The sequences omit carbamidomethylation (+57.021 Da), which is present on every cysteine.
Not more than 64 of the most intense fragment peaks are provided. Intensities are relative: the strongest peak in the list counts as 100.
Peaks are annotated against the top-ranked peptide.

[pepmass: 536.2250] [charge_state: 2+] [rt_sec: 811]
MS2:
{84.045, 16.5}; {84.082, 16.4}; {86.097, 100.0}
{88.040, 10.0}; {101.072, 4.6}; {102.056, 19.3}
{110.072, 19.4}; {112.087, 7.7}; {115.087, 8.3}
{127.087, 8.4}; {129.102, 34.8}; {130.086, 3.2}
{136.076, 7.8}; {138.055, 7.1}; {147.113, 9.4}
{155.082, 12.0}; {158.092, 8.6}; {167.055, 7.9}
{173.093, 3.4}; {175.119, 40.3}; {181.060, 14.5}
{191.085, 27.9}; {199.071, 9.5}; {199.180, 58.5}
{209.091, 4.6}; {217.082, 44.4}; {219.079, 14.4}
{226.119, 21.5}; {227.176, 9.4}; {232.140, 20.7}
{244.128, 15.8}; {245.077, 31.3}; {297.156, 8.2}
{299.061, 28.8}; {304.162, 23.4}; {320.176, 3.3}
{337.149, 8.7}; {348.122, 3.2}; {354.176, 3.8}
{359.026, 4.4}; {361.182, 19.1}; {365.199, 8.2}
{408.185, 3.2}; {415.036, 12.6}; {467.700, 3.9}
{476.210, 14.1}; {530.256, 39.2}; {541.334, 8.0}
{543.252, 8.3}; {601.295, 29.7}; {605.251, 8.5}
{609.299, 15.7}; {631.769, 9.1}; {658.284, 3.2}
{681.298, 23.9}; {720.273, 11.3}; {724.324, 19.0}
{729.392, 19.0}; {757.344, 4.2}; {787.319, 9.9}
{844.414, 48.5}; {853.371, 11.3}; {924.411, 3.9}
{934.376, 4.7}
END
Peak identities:
E-H2O immonium	84.05
D immonium	88.04
E immonium	102.06
R-NH3 immonium	112.09
b2-CH4SO	155.08
y1-NH3	158.09
y1	175.12
a2	191.09
b2	219.08
y2	304.16
b3	348.12
y5	609.30
y6	724.32
y7	853.37
y8	924.41
Match: M(ox)AEDGTFER
P(correct): 99%
Lower-ranked matches: none close
Mods: oxidation on M1; Monoisotopic mass: 1070.4339 Da; Explained intensity: 22%; Backbone bonds with an ion: 6 of 8; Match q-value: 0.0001; Protein match: Small ribosomal subunit protein uS2 (rpsB, Q1D1H9); Species: Myxococcus xanthus; Observed mass: 1070.435 Da; Order not shown by the fragments: G5-F7
Probably co-isolated: DEVGRDDVDEDEGR/3 at m/z 535.89, with y2 232.14, b2 245.08, y3 361.18, y4 476.21, y5 605.25, b7 787.32, y8 934.38

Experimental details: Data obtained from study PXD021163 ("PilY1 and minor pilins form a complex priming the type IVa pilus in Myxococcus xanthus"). The analysed material came from Myxococcus xanthus DK 1622. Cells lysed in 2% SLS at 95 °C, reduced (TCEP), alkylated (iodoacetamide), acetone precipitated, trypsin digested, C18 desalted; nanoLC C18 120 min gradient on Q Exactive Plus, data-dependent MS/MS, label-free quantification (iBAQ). The sample: strain: DK1622 derivative. Peptides were generated by digestion with trypsin.